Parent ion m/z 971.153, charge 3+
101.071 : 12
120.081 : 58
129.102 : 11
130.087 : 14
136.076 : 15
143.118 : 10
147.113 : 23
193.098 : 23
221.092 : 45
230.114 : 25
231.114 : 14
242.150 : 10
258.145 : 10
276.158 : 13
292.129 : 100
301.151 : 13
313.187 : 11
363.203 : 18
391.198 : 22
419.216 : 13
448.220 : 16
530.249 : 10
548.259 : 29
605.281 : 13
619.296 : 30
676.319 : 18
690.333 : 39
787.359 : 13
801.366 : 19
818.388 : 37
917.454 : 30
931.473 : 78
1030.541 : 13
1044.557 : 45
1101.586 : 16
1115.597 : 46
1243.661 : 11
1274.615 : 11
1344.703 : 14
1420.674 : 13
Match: GYAVGQFNLNNLEFTQAILQAAEE[Methyl]EK
ID confidence: 85%
Not ruled out: something unlisted (prob. 15%)
PTMs: methylation on E24
Share of listed intensity explained: 87%
Cleavages seen: 17 of 25
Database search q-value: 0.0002
Protein match: Probable fructose-bisphosphate aldolase (fbaA, P13243)
Species: Bacillus subtilis
Peak labels:
- y1, 147.113
- y2, 276.158
- y3, 419.216
- y4, 548.259
- y5, 619.296
- y6, 690.333
- y7, 818.388
- y8, 931.473
- y9, 1044.557
- y10, 1115.597
- y11, 1243.661
- y12, 1344.703
- b2, 221.092
- b3, 292.129
- b4, 391.198
- b5, 448.220
- b13, 1420.674
- y1-H2O, 129.102
- y1-NH3, 130.087
- y2-H2O, 258.145
- y4-H2O, 530.249
- y7-NH3, 801.366
- b12-NH3, 1274.615
- a2, 193.098
- a4, 363.203
- TQ internal, 230.114
- LQ internal, 242.150
- TQA internal, 301.151
- QAI internal, 313.187
- Imm-Q, 101.071
- Imm-F, 120.081
- Imm-Y, 136.076

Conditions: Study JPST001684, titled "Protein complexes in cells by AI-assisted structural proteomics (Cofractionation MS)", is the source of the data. Derived from Bacillus subtilis subsp. subtilis str. 168. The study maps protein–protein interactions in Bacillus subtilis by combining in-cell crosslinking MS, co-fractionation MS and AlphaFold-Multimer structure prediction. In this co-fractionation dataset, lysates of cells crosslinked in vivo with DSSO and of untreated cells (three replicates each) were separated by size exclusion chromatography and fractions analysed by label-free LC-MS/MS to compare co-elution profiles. Sample details: strain: 168. The peptides result from digestion with trypsin. MS used: Q Exactive.